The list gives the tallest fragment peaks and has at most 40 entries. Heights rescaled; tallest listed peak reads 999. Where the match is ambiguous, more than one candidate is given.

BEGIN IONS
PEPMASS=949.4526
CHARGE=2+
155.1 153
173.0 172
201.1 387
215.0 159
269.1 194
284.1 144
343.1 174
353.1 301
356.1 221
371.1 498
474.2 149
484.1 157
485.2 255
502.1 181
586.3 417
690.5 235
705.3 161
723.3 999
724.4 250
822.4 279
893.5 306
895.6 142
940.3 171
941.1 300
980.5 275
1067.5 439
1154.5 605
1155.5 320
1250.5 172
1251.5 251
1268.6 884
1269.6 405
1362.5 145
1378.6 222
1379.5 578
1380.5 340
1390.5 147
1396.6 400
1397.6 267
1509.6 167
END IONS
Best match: AESTLQNSSSAVHTESNK(+8)
Certainty: almost certain
Elemental formula: C69[13C]6H124N22[15N]2O33
Precursor error: +0.1 ppm
Explained intensity: 78%
Source protein: WD repeat-containing protein 76 (WDR76, Q9H967)
Taxon: Homo sapiens
Observed mass: 1896.891 Da
Order not shown by the fragments: A1-E2, S3-T4
Marked peaks:
* 155.1 = y1
* 269.1 = y2
* 356.1 = y3
* 485.2 = y4
* 586.3 = y5
* 723.3 = y6
* 822.4 = y7
* 893.5 = y8
* 980.5 = y9
* 1067.5 = y10
* 1154.5 = y11
* 1268.6 = y12
* 1396.6 = y13
* 1509.6 = y14
* 201.1 = b2
* 502.1 = b5
* 705.3 = y6-H2O
* 1250.5 = y12-H2O
* 1251.5 = y12-NH3
* 1378.6 = y13-H2O
* 371.1 = b4-H2O
* 484.1 = b5-H2O
* 173.0 = a2
* 474.2 = a5
* 940.3 = parent-H2O²⁺
* 724.4 = y6 13C
* 1155.5 = y11 13C
* 1269.6 = y12 13C
* 1397.6 = y13 13C

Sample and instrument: Sample from Homo sapiens. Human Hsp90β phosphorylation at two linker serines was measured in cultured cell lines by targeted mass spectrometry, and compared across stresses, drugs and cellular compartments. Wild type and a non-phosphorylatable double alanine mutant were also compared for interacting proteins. The measurements were made on Orbitrap Fusion. Expect fragment mass errors of up to 0.5 m/z.